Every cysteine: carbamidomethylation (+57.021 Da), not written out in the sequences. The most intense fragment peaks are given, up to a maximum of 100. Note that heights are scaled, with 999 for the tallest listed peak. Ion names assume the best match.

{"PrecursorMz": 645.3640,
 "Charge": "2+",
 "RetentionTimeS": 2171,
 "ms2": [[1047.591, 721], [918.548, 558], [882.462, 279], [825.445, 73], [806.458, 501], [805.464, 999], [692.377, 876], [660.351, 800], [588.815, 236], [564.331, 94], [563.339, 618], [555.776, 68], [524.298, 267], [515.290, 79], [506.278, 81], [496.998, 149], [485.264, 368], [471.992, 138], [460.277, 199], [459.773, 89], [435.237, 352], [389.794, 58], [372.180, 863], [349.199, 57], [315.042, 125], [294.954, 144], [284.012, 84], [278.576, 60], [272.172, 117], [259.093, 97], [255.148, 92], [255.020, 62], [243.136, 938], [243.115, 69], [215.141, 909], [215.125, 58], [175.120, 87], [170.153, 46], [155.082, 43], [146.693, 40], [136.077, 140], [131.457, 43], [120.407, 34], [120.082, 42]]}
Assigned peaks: y1+ = 175.120 | y2+ = 272.172 | y3+ = 435.237 | y4+ = 563.339 | y5+ = 692.377 | y6+ = 805.464 | y7+ = 918.548 | y7++ = 459.773 | y8+ = 1047.591 | y8++ = 524.298 | y9++ = 588.815 | b2+ = 243.136 | b3+ = 372.180 | b4+ = 485.264 | y2-NH3+ = 255.148 | y8-H2O++ = 515.290 | a2+ = 215.141 | internal-EE = 259.093 | imm(Y) = 136.077
Rank 1: LEEIIEKYPR (confidence 99%)
Modifications: none; Formula: C59H96N14O18; Calculated monoisotopic mass: 1288.7027 Da; Share of listed intensity explained: 72%; Source protein: Cytochrome P450 4X1 (CYP4X1, Q8N118); Organism: Homo sapiens; Neutral mass: 1288.713 Da; Stretches of unproven order: none

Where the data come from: In terms of species, the sample is from Homo sapiens. The proteins had been digested by trypsin. Tandem mass spectra were obtained by HCD.